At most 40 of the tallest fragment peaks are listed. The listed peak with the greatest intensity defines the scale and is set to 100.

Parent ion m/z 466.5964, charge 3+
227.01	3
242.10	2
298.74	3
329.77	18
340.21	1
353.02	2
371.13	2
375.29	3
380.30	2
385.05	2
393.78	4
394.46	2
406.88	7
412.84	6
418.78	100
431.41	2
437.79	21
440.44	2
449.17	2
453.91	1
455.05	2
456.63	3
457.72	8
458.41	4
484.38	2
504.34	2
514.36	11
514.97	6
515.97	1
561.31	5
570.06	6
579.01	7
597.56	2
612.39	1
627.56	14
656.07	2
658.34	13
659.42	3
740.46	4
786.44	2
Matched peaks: none made
Putative peptide: unidentified
Observed mass: 1396.767 Da

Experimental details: The enzyme used for digestion was trypsin. Instrument of acquisition: LTQ Orbitrap. Fragment m/z values are accurate only to about 0.5.